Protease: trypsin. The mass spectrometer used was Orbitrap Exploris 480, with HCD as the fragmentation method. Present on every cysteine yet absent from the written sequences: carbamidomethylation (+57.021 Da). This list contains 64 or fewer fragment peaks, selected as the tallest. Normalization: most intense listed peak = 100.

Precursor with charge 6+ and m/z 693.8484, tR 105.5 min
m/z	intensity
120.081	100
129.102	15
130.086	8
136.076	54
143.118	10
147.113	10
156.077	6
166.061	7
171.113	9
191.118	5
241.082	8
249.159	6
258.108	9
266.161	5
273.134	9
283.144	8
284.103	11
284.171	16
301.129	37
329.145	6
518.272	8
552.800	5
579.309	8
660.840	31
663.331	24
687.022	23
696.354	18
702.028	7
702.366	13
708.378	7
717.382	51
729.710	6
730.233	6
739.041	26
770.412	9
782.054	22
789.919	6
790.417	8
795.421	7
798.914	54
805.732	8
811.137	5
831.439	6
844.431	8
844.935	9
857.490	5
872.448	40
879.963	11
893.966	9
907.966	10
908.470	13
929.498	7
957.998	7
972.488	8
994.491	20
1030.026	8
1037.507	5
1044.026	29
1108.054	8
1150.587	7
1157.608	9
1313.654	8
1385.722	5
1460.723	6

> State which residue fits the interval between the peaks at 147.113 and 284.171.
A residue mass of 137.059, that of histidine (H), matches the observed gap of 137.058.

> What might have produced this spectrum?
YHPRVLYIDIDVHHGDGVQEAFYLTDRVMTVSFHK (0.99)

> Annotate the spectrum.
immonium F (120.081), y1-H2O (129.102), y1-NH3 (130.086), immonium Y (136.076), y1 (147.113), int(QE) (258.108), y2-H2O (266.161), a2 (273.134), y2 (284.171), b2 (301.129), int(QEA) (329.145), y4 (518.272), y9²⁺ (552.800), b9²⁺ (579.309), y11²⁺ (660.840), b17³⁺ (663.331), b18³⁺ (696.354), y12-H2O²⁺ (708.378), y12²⁺ (717.382), b19³⁺ (739.041), b20³⁺ (782.054), y13²⁺ (798.914), b21³⁺ (805.732), y14²⁺ (872.448), b14²⁺ (879.963), y15²⁺ (907.966), b15²⁺ (908.470), b7 (929.498), y16²⁺ (972.488), b17²⁺ (994.491), b18²⁺ (1044.026), b19²⁺ (1108.054), b9 (1157.608), b11 (1385.722)

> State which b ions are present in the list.
b2, b7, b9, b11, b14, b15, b17, b18, b19, b20 and b21.

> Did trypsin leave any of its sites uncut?
The enzyme failed to cut after R4 and R27, giving a count of 2.

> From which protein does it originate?
Histone deacetylase (LOC113503209, A0A7E5WJI4), residues 161 to 195.